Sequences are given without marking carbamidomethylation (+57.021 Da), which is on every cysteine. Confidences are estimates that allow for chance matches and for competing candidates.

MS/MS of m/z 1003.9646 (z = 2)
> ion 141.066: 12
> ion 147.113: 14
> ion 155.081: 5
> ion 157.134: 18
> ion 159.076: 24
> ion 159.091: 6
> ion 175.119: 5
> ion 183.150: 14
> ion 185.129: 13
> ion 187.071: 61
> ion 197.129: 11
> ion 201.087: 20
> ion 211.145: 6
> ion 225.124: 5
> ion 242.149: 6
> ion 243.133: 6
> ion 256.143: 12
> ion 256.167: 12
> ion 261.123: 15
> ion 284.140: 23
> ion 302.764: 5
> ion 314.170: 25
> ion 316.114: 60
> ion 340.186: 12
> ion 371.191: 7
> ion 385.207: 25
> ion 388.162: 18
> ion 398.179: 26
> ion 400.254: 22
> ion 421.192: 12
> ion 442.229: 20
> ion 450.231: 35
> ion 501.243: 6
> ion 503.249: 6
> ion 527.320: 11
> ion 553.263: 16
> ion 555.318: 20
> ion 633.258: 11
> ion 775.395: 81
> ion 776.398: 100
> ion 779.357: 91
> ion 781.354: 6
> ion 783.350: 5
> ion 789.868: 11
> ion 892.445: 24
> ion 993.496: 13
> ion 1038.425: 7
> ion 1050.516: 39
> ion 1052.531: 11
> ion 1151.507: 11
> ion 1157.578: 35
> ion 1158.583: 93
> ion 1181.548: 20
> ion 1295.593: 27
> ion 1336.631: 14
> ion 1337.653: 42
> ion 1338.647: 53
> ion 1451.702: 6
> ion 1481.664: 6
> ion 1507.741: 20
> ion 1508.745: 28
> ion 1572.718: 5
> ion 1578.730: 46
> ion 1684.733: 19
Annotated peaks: 147.113 -> y1, 553.263 -> y4, 779.357 -> y6, 892.445 -> y7, 993.496 -> y8, 1050.516 -> y9, 1181.548 -> y10, 1295.593 -> y11, 1481.664 -> y12, 1578.730 -> y13, 789.868 -> y13++, 187.071 -> b2, 316.114 -> b3, 781.354 -> y13-NH3++, 159.076 -> a2, 340.186 -> internal EIP, 503.249 -> internal LPEY, 159.091 -> Imm-W
Likeliest peptide: GEEIPWNMGTLPEYQDK (very strong, 99%)
Mods: none
Formula: C89H131N21O30S
Monoisotopic mass: 2005.9091 Da
Precursor mass error: +2.7 ppm
Backbone bonds with an ion: 12 of 16
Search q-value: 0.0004
Organism: Drosophila melanogaster
Order not fixed by the main ion series: G1-E2, P12-E13, Y14-D16

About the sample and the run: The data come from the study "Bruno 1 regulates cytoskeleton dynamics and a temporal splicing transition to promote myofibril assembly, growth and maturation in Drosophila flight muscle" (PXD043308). Sample from Drosophila melanogaster. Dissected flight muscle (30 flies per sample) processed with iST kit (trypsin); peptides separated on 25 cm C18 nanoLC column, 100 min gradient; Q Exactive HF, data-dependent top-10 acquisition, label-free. Sample details: material: flight muscle. Enzymatic digestion was performed using trypsin. Run on Q Exactive HF, fragmented with HCD.